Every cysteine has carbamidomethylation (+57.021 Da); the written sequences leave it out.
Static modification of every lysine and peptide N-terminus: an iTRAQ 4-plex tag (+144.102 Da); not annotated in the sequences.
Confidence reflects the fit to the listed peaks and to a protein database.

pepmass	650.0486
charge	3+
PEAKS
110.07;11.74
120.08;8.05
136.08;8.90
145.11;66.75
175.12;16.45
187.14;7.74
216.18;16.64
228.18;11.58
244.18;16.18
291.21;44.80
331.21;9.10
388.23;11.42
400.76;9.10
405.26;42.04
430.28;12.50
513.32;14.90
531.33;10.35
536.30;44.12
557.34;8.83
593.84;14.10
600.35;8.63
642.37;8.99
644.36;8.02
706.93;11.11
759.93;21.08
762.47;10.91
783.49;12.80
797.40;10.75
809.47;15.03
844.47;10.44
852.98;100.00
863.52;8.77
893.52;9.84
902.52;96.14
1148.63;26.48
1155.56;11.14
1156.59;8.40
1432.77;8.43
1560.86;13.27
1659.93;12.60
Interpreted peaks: 852.98 y14++, 145.11 cleaved tag, 291.21 y1+, 536.30 y3+, 405.26 y2+, 1148.63 y9+, 759.93 y12++, 216.18 a1+, 244.18 b1+, 809.47 y13++, 513.32 b4-H2O+, 593.84 b10++, 783.49 b6-NH3+, 430.28 b3+, 388.23 y2-NH3+, 706.93 b12++, 762.47 y5+, 844.47 y14-NH3++, 531.33 b4+, 331.21 b2+, 400.76 b6++, 863.52 y6+
Candidate peptides:
* VSVTIRPGMTLLMNK - 99%
Formula: C80[13C]6H154N22[15N]2O22S2
Calculated monoisotopic mass: 1947.1253 Da
Explained intensity: 66%
Backbone bonds with an ion: 10 of 14
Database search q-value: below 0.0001
Neutral mass: 1947.124 Da
Residues whose order the peaks leave open: I5-R6, P7-M9

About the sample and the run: The biological source of the sample is Mus musculus. Recorded for this sample: material: sperm; itraq mix: Cmtm4 knockout and wild type. The peptides come from proteins digested with trypsin. What were the spectra measured on? Q Exactive.